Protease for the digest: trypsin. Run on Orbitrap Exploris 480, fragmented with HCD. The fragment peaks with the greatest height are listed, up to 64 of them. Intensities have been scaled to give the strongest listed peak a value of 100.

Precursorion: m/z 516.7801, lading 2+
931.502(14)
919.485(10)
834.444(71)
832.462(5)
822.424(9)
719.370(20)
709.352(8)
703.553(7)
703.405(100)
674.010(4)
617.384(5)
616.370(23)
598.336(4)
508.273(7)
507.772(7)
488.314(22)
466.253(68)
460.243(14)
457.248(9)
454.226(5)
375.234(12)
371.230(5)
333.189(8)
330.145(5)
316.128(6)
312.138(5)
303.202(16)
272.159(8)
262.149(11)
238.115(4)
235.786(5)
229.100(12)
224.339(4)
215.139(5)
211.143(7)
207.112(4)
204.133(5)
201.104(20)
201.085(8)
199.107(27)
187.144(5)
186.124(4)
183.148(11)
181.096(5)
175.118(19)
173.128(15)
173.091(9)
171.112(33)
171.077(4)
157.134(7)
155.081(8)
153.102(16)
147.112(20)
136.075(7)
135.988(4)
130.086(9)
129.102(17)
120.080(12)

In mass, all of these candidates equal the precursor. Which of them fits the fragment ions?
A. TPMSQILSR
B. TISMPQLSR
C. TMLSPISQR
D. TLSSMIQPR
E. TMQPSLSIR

Candidate A. Matching the b and y ions to the spectrum gives 11 for A, 6 for B, 3 for C, 4 for D and 5 for E.

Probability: 99%
Fragment ions: 175.118 -> y1 | 262.149 -> y2 | 375.234 -> y3 | 488.314 -> y4 | 616.370 -> y5 | 703.405 -> y6 | 834.444 -> y7 | 931.502 -> y8 | 466.253 -> y8^2 | 199.107 -> b2 | 330.145 -> b3 | 457.248 -> y8-H2O^2 | 181.096 -> b2-H2O | 312.138 -> b3-H2O | 171.112 -> a2 | 507.772 -> parent-H2O^2 | 201.104 -> int(PM-CO) | 229.100 -> int(PM) | 316.128 -> int(PMS) | 508.273 -> parent-H2O^2 M+1